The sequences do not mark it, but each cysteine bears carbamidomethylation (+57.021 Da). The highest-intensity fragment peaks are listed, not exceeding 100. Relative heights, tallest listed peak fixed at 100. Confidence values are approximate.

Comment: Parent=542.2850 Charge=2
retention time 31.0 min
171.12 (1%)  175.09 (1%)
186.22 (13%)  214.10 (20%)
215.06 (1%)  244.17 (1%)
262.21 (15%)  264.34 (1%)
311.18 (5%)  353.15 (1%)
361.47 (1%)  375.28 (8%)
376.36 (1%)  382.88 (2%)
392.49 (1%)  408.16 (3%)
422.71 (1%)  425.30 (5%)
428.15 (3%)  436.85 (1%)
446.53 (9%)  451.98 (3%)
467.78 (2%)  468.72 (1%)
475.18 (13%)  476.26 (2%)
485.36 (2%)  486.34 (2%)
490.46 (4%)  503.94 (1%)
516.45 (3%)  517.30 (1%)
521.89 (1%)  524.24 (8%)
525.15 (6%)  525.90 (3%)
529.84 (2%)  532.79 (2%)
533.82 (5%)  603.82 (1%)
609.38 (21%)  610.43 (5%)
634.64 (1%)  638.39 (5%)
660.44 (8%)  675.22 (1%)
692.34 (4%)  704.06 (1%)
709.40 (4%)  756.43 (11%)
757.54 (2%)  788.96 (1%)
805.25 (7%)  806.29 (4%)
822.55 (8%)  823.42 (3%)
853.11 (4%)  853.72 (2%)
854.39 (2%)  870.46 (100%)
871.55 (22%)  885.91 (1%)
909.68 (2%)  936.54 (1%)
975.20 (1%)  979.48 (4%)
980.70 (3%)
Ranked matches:
#1 NVNFYALSR, near certain, 99%
Modified residues: none; Molecular formula: C49H74N14O14; Calculated monoisotopic mass: 1082.5509 Da; Precursor mass error: +4.2 ppm; Share of listed intensity explained: 67%; Backbone bonds with an ion: 7 of 8; Observed mass: 1082.555 Da; Residues the ladder does not order: S8-R9
What each peak is: 262.21 (y2+); 375.28 (y3+); 609.38 (y5+); 756.43 (y6+); 870.46 (y7+); 485.36 (y8++); 214.10 (b2+); 475.18 (b4+); 638.39 (b5+); 709.40 (b6+); 822.55 (b7+); 311.18 (b3-NH3+); 692.34 (b6-NH3+); 186.22 (a2+); 376.36 (y3+ 13C); 476.26 (b4+ 13C); 757.54 (y6+ 13C); 823.42 (b7+ 13C); 871.55 (y7+ 13C)

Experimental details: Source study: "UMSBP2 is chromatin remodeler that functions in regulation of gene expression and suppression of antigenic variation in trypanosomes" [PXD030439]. Organism(s): Trypanosoma brucei. The sample: material: cell lysate; treatment: affinity pull-down with TbUMSBP2 bait; extract: high-salt eluate, SDS-PAGE gel band, tryptic digest. For digestion, trypsin was used. Instrument = LTQ Orbitrap; fragmentation = CID. Fragment tolerance: 0.5 m/z.